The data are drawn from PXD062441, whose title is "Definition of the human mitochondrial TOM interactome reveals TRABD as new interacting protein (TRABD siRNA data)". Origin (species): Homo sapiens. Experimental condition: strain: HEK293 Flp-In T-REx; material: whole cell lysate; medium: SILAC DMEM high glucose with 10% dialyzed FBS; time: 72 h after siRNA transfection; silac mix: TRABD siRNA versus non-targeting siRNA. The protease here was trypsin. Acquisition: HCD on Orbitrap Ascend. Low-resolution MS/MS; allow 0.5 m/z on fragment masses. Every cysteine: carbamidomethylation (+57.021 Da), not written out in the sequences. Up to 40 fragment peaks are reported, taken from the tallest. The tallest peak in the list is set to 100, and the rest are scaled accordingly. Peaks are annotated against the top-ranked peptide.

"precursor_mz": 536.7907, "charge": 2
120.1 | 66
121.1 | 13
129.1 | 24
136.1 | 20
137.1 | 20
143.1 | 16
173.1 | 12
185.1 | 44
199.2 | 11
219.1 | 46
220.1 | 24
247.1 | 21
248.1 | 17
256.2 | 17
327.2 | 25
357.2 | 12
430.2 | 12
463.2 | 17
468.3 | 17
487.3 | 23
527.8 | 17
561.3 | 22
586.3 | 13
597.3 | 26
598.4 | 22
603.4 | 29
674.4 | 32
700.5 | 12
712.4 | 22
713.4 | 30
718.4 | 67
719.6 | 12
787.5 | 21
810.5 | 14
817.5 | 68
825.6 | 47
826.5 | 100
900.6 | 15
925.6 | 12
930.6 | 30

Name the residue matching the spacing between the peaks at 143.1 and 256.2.
The observed gap, 113.1, agrees with the residue mass of leucine or isoleucine (L/I), 113.1.

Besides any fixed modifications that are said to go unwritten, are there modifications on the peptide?
Yes. Modification entry: a heavy SILAC label on K10.

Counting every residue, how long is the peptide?
Number of residues: 10.

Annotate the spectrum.
y7	817.5
y6	718.4
y8	930.6
y5	603.4
y3	327.2
Imm-Y	136.1
prec-H2O 2+	527.8
b3	256.2
b2	143.1
b9-H2O	900.6
y6 isotope	719.6

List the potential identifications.
AALVDYLDGK(+8.01)
Conf.: 99%
Lower-ranked matches: -

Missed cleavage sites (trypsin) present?
None present.

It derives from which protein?
Superkiller complex protein 3 (SKIC3, Q6PGP7), residues 682 to 691.

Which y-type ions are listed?
y3, y5, y6, y7 and y8.

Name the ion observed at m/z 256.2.
The peak at m/z 256.2 belongs to b3, i.e. the first 3 residues (AAL), charge 1+.